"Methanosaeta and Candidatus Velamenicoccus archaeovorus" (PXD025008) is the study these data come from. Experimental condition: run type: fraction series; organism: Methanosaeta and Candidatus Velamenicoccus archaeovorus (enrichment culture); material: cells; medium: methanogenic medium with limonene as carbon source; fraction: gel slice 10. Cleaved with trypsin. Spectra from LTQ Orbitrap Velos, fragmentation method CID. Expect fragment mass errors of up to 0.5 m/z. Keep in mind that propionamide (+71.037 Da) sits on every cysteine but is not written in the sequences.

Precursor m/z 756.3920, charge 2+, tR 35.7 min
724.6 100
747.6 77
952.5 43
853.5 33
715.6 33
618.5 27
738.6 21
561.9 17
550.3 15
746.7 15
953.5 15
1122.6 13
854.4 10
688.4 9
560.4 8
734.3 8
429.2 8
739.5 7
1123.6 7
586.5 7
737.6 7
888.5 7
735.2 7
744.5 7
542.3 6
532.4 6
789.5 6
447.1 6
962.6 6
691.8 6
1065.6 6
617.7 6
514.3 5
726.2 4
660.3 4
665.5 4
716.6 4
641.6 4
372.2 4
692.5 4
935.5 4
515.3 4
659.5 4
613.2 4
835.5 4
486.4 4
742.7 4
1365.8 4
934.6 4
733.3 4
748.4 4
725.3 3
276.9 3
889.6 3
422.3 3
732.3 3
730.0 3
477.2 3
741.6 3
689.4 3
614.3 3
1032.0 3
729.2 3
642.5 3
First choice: EFIGIVTSDKM[Oxidation]QK, 99%
Modified residues: oxidation on M11
Chemical formula: C66H110N16O22S
Monoisotopic mass: 1510.7701 Da
Error: -0.5 ppm
Explained intensity: 48%
Bond coverage: 8 of 12
Observed mass: 1510.769 Da
Order taken from the database: E1-F2, T7-S8, M11-K13
Peak assignments: b3-H2O (372.2); y3 (422.3); b4-H2O (429.2); b4 (447.1); b5-H2O (542.3); y4 (550.3); b5 (560.4); y10(2+) (561.9); y11(2+) (618.5); b6 (659.5); y5 (665.5); p-H2O(2+) (747.6); y7-H2O (835.5); y7 (853.5); y7 isotope (854.4); y8-NH3 (935.5); y8 (952.5); y8 isotope (953.5); b9 (962.6); y9 (1065.6); y10 (1122.6); y10 isotope (1123.6)